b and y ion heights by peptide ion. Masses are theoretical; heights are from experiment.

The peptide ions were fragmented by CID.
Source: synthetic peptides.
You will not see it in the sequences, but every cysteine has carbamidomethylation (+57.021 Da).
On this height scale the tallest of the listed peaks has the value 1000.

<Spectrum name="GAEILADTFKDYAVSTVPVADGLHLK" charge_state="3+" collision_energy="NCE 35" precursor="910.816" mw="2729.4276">
<mz_array>258.108 260.197 371.193 377.216 397.256 426.751 475.277 484.277 510.340 524.811 555.314 567.361 575.335 662.825 668.385 670.341 682.388 698.343 703.904 747.877 753.425 771.388 785.435 791.393 852.494 891.451 918.457 949.547 980.531 989.512 1025.031 1048.615 1088.568 1111.055 1124.086 1149.663 1161.579 1236.126 1236.695 1237.171 1292.668 1324.642 1335.763 1395.679 1494.747 1581.780 1682.827 1781.896</mz_array>
<intensity_array>2 3 11 10 12 2 72 13 16 18 19 35 7 33 28 29 67 270 19 481 79 18 81 63 29 53 11 1000 18 35 23 67 18 11 18 57 41 24 76 76 65 30 10 66 30 4 12 41</intensity_array>
<ann>"b3" "y2" "b4" "y7^2" "y3" "y8^2" "y9^2" "b5" "y4" "y10^2" "b6" "y5" "y11^2" "b12^2" "y13^2" "b7" "y6" "b13^2" "y14^2" "b14^2" "y7" "b8" "y15^2" "b15^2" "y8" "b17^2" "b9" "y9" "y18^2" "b19^2" "b20^2" "y10" "y20^2" "b22^2" "y21^2" "y11" "b11" "b24^2" "y12" "y23^2" "b25^2" "b12" "y13" "b13" "b14" "b15" "b16" "b17"</ann>
</Spectrum>

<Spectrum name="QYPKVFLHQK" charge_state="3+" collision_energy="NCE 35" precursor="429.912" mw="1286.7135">
<mz_array>138.089 147.113 206.619 259.142 263.161 275.171 292.129 308.676 336.695 382.211 386.229 389.182 412.230 438.753 450.277 498.803 507.282 517.277 525.314 571.311 580.335 616.345 672.383 763.414 771.451 996.599</mz_array>
<intensity_array>2 41 38 11 31 132 49 7 171 14 442 11 386 6 48 1000 58 13 207 430 129 38 161 2 40 7</intensity_array>
<ann>"y2^2" "y1" "y3^2" "b4^2" "y4^2" "y2" "b2" "b5^2" "y5^2" "b6^2" "y6^2" "b3" "y3" "b7^2" "y7^2" "y8^2" "b8^2" "b4" "y4" "b9^2" "y9^2" "b5" "y5" "b6" "y6" "y8"</ann>
</Spectrum>

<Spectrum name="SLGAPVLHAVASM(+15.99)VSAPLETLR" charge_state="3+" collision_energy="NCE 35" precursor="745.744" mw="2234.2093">
<mz_array>258.145 288.203 316.192 329.182 364.719 388.227 389.251 400.237 423.745 426.235 443.753 473.279 493.287 508.798 518.293 525.303 552.314 610.321 625.832 631.377 638.387 645.840 675.366 718.882 728.430 730.893 775.446 799.422 799.467 802.927 846.483 855.964 886.499 905.498 923.990 945.552 985.568 989.543 1016.589 1018.054 1074.596 1103.621 1132.603 1219.635 1250.656 1290.672 1349.725 1389.741 1436.757 1507.794 1597.837</mz_array>
<intensity_array>22 18 7 52 75 17 35 18 5 10 6 4 14 23 62 12 24 345 226 44 25 48 607 204 1000 70 10 266 266 14 18 14 670 14 34 139 186 28 121 166 2 48 25 11 16 11 8 1 4 17 1</intensity_array>
<ann>"b3" "y2" "y5^2" "b4" "y6^2" "b8^2" "y3" "y7^2" "b9^2" "b5" "y8^2" "b10^2" "y9^2" "b11^2" "y4" "b6" "b12^2" "y11^2" "b13^2" "y5" "b7" "y12^2" "b14^2" "b15^2" "y6" "y14^2" "b8" "y15^2" "y7" "b17^2" "b9" "y16^2" "y8" "y17^2" "b19^2" "b10" "y9" "y19^2" "b11" "y20^2" "y21^2" "b12" "y10" "y11" "b13" "y12" "b14" "y13" "b15" "b16" "y15"</ann>
</Spectrum>

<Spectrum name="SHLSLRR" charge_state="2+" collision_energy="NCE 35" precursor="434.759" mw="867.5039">
<mz_array>175.119 213.111 225.098 266.172 322.714 331.220 338.182 391.243 444.304 531.336 538.298 644.420 694.399</mz_array>
<intensity_array>585 26 1000 11 128 58 506 304 76 425 53 394 694</intensity_array>
<ann>"y1" "b4^2" "b2" "y4^2" "y5^2" "y2" "b3" "y6^2" "y3" "y4" "b5" "y5" "b6"</ann>
</Spectrum>

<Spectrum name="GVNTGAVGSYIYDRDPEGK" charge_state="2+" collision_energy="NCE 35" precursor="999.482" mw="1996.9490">
<mz_array>333.177 372.188 429.209 430.230 500.246 545.257 599.315 628.301 656.336 671.817 700.328 701.358 727.357 743.368 749.862 784.871 785.381 813.892 816.385 833.397 864.415 897.918 906.432 921.437 926.429 979.448 1019.516 1092.532 1182.579 1255.595 1297.606 1342.627 1399.649 1453.707 1498.717 1568.734 1569.754 1626.776 1665.787 1727.823 1794.829 1841.866 1851.851</mz_array>
<intensity_array>12 15 14 650 39 42 44 17 34 8 38 487 16 25 57 14 53 65 152 27 124 11 40 249 63 301 25 145 22 146 132 149 559 69 184 1000 964 61 10 12 100 1 18</intensity_array>
<ann>"y3" "b4" "b5" "y4" "b6" "y5" "b7" "y10^2" "b8" "y11^2" "y12^2" "y6" "b14^2" "b9" "y13^2" "b15^2" "y14^2" "y15^2" "y7" "b16^2" "y16^2" "b17^2" "b10" "y17^2" "b18^2" "y8" "b11" "y9" "b12" "y10" "b13" "y11" "y12" "b14" "y13" "b15" "y14" "y15" "b16" "y16" "b17" "y17" "b18"</ann>
</Spectrum>

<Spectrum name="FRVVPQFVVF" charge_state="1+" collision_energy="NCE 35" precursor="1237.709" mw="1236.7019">
<mz_array>364.223 403.245 502.314 511.292 599.366 639.350 727.425 736.403 835.471 874.493 934.540 973.562 1072.630 1090.641</mz_array>
<intensity_array>1 44 114 9 10 2 74 168 16 78 3 195 496 1000</intensity_array>
<ann>"y3" "b3" "b4" "y4" "b5" "y5" "b6" "y6" "y7" "b7" "y8" "b8" "b9" "y9"</ann>
</Spectrum>

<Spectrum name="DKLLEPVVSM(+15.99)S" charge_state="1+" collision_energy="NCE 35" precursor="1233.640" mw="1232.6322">
<mz_array>357.213 439.186 470.297 538.254 599.340 635.307 696.393 764.349 795.461 877.434 894.529 981.562 990.518 1118.613 1128.597</mz_array>
<intensity_array>7 55 14 41 164 1000 25 87 343 84 984 338 54 251 400</intensity_array>
<ann>"b3" "y4" "b4" "y5" "b5" "y6" "b6" "y7" "b7" "y8" "b8" "b9" "y9" "y10" "b10"</ann>
</Spectrum>

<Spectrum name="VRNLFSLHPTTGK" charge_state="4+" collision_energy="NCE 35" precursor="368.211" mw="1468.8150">
<mz_array>128.592 147.113 153.095 185.614 203.618 204.134 214.119 242.156 252.145 256.177 280.824 305.182 315.690 320.674 323.187 329.847 355.538 367.541 370.220 377.216 389.221 405.556 420.732 422.903 441.910 457.589 483.304 484.277 494.267 503.282 583.327 630.372 633.851 640.341 662.362 685.881 717.404 753.425 830.488</mz_array>
<intensity_array>10 43 4 50 9 7 10 283 228 87 156 37 663 225 37 396 544 1 119 208 23 41 78 128 78 85 510 225 1000 214 4 30 8 43 3 1 4 1 5</intensity_array>
<ann>"b2^2" "y1" "y3^2" "b3^2" "y4^2" "y2" "y6^3" "b4^2" "y5^2" "b2" "y8^3" "y3" "b5^2" "y6^2" "b8^3" "y9^3" "b9^3" "y10^3" "b3" "y7^2" "b10^3" "y11^3" "y8^2" "b11^3" "b12^3" "y12^3" "b4" "b8^2" "y9^2" "y5" "b10^2" "b5" "b11^2" "y6" "b12^2" "y12^2" "b6" "y7" "b7"</ann>
</Spectrum>

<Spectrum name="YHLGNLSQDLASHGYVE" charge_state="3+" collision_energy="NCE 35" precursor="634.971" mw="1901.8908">
<mz_array>207.610 236.121 247.129 293.143 301.130 346.156 349.685 381.674 393.201 410.192 414.214 438.217 467.214 471.235 495.730 514.743 571.285 585.278 603.275 604.273 606.804 650.320 691.305 698.362 716.839 718.849 745.350 747.360 762.342 785.394 801.892 828.892 870.421 875.426 878.426 913.453 990.453 1028.480 1118.511 1141.564 1205.543 1212.601</mz_array>
<intensity_array>1 1 128 1 2 1 1 1 3 3 1 1 4 1 2 5 12 2 4 4 18 1 8 2 1 12 1 11 10 4 2 1000 4 1 702 1 4 1 1 1 1 1</intensity_array>
<ann>"b3^2" "b4^2" "y2" "b5^2" "b2" "y6^2" "b6^2" "y7^2" "b7^2" "y3" "b3" "y8^2" "y4" "b4" "y9^2" "b9^2" "b10^2" "b5" "y11^2" "y5" "b11^2" "b12^2" "y6" "b6" "y13^2" "b13^2" "y14^2" "b14^2" "y7" "b7" "y15^2" "b15^2" "y16^2" "y8" "b16^2" "b8" "y9" "b9" "y10" "b10" "y11" "b11"</ann>
</Spectrum>

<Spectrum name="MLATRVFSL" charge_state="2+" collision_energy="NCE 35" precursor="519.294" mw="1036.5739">
<mz_array>219.134 245.132 287.163 311.190 316.169 336.697 361.713 366.202 397.232 410.231 417.217 453.747 453.774 465.271 573.318 621.372 672.386 722.420 793.457 819.455 906.487 906.541</mz_array>
<intensity_array>243 266 2 1 87 3 2 98 36 28 26 200 200 41 88 58 218 180 1000 442 165 165</intensity_array>
<ann>"y2" "b2" "b5^2" "y5^2" "b3" "b6^2" "y6^2" "y3" "y7^2" "b7^2" "b4" "b8^2" "y8^2" "y4" "b5" "y5" "b6" "y6" "y7" "b7" "b8" "y8"</ann>
</Spectrum>

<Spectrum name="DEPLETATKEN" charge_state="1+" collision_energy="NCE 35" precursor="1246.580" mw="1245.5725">
<mz_array>390.198 455.214 491.246 562.283 584.256 663.331 685.304 756.341 792.373 857.389 905.457 985.484 1002.510 1114.526 1131.553</mz_array>
<intensity_array>30 8 102 69 39 145 56 107 60 247 14 264 552 1000 400</intensity_array>
<ann>"y3" "b4" "y4" "y5" "b5" "y6" "b6" "b7" "y7" "b8" "y8" "b9" "y9" "b10" "y10"</ann>
</Spectrum>